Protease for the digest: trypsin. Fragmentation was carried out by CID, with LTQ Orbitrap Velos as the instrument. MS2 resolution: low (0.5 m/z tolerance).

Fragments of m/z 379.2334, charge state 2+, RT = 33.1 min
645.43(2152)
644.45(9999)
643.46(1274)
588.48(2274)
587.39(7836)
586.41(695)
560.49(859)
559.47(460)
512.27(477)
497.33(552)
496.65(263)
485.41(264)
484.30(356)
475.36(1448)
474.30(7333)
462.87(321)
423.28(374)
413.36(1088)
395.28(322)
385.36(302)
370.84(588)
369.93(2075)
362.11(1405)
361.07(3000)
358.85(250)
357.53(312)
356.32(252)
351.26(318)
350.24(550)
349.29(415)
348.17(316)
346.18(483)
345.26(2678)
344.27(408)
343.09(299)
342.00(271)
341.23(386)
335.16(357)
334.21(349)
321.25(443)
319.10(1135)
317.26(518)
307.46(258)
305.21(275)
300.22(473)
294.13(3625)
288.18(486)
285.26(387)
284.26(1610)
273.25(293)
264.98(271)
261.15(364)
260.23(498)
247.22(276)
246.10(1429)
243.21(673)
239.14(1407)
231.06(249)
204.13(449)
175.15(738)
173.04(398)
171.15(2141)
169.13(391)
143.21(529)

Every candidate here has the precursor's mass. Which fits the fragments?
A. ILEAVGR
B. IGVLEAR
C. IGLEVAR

C, peptide IGLEVAR. How many b and y ions match? 3 for A, 7 for B and 11 for C.

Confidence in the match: firm, 99%
Marked peaks: 644.45 y6; 587.39 y5; 474.30 y4; 294.13 y5^2; 345.26 y3; 588.48 y5 iso1; 645.43 y6 iso1; 171.15 b2; 284.26 b3; 475.36 y4 iso1; 246.10 y2; 413.36 b4; 175.15 y1; 143.21 a2; 512.27 b5; 395.28 b4-H2O